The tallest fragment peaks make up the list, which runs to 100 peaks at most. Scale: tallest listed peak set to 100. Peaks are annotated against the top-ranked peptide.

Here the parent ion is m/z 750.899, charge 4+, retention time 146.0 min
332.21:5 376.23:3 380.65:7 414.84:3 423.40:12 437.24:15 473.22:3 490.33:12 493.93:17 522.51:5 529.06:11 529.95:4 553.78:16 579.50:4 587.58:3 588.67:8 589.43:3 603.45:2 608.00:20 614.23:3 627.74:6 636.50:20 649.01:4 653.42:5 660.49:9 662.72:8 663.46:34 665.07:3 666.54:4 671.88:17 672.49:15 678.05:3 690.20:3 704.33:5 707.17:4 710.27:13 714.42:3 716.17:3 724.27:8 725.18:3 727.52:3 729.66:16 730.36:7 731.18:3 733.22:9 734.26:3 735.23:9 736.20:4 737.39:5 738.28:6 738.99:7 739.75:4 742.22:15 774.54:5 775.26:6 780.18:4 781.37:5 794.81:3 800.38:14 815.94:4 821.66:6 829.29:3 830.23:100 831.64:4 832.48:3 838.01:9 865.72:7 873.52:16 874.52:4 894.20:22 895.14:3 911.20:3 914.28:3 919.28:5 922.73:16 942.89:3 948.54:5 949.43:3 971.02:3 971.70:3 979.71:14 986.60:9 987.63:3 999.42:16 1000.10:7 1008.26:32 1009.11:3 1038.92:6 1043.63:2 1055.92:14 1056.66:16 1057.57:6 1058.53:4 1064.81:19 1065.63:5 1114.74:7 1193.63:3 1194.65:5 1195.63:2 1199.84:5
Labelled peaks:
y1 376.23
y2 490.33
y3 603.45
y4 660.49
y11²⁺ 724.27
y13²⁺ 830.23
y13³⁺ 553.78
y15²⁺ 894.20
y16²⁺ 922.73
y17²⁺ 979.71
y18²⁺ 1008.26
y19²⁺ 1064.81
y19³⁺ 710.27
b4 663.46
b6 873.52
b7 986.60
b7²⁺ 493.93
b8 1043.63
b10²⁺ 608.00
b11²⁺ 636.50
b12²⁺ 671.88
b6 13C 874.52
b7 13C 987.63
Best candidate: (tmt)-TM(ox)ANPIIGNGGAPDTTARDELGLNK(tmt) (prob. 99%)
Modified residues: a TMT 6/10/11-plex tag on the N-terminus, oxidation on M2 and a TMT 6/10/11-plex tag on K25
Bonds covered: 13 of 24
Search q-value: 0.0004
Specificity: one end was not made by the enzyme
Order taken from the database: T1-N4, P5-I6, P13-D14, T15-L21

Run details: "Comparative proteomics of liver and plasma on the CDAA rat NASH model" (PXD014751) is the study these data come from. The sample analysed here came from Rattus norvegicus. Recorded for this sample: strain: Han Wistar (RjHan:WI); time: 12 weeks on diet; diet: CDAA and CSAA animals mixed in one TMT plex. Enzyme: trypsin. Fragmentation: CID; instrument: Orbitrap Fusion Lumos. Fragment m/z values are accurate only to about 0.5.